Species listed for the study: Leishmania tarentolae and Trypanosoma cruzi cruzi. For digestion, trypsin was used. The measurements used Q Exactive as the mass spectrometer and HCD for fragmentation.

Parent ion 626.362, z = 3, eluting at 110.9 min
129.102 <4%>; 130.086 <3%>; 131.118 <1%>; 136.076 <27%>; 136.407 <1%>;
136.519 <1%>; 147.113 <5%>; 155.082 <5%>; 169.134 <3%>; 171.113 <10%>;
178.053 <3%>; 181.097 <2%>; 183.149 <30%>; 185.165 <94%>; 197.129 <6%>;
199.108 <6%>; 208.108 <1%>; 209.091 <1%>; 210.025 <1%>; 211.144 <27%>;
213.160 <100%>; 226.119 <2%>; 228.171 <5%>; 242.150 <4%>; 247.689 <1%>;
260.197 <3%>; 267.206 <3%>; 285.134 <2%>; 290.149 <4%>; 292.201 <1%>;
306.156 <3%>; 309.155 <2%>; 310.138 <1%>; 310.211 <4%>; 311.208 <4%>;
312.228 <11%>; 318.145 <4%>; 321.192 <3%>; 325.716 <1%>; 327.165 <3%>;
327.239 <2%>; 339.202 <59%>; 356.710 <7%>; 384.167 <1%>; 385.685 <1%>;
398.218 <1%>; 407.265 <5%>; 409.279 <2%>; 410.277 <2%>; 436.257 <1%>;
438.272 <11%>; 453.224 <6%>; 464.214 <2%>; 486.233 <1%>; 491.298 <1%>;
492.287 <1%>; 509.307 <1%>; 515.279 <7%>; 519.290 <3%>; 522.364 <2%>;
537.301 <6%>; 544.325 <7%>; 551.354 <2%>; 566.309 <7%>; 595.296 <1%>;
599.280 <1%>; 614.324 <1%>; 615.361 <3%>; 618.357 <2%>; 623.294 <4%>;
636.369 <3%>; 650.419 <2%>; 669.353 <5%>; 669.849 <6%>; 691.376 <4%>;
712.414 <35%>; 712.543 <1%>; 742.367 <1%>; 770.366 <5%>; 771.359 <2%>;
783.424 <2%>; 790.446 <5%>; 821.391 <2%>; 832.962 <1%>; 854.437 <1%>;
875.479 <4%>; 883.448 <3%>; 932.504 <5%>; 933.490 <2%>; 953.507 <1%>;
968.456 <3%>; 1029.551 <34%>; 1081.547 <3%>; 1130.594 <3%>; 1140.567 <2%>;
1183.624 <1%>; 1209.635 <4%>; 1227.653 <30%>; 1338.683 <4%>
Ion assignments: y1-18 at 129.102 | y1-17 at 130.086 | imm(Y) at 136.076 | y1 at 147.113 | internal PG at 155.082 | internal VP-28 at 169.134 | internal PT-28 at 171.113 | internal PT-18 at 181.097 | internal PI-28 at 183.149 | a2 at 185.165 | internal VP at 197.129 | internal PT at 199.108 | internal PI at 211.144 | b2 at 213.160 | internal QP at 226.119 | internal IQ at 242.150 | y2 at 260.197 | internal HF at 285.134 | internal PAH at 306.156 | internal QPT-18 at 309.155 | internal IVP at 310.211 | b3 at 312.228 | internal PGY at 318.145 | internal QPT at 327.165 | internal PIQ at 339.202 | y6^2 at 356.710 | internal HFI at 398.218 | y3 at 407.265 | b4 at 409.279 | internal PIQP at 436.257 | internal VPIQ at 438.272 | internal PAHF at 453.224 | internal PGYPA at 486.233 | y9^2 at 515.279 | b5 at 522.364 | internal PIQPT at 537.301 | y4 at 544.325 | internal PAHFI at 566.309 | y11^2 at 614.324 | y5 at 615.361 | internal PGYPAH at 623.294 | b6 at 650.419 | y12-18^2 at 669.353 | y12-17^2 at 669.849 | y6 at 712.414 | y14^2 at 783.424 | y15^2 at 832.962 | y7 at 875.479 | y8 at 932.504 | y9 at 1029.551 | y10 at 1130.594 | y11-18 at 1209.635 | y11 at 1227.653 | y12-17 at 1338.683
Match: VIVPIQPTPGYPAHFIK
Posterior probability: 99%
Molecular formula: C92H141N21O21
Intensity explained: 87%
Cleavages seen: 15 of 16
Protein: Uncharacterized protein (LtaPh_0302100, A0A640K950)
Residues: 198-214
Taxon: Leishmania tarentolae
Neutral mass: 1876.064 Da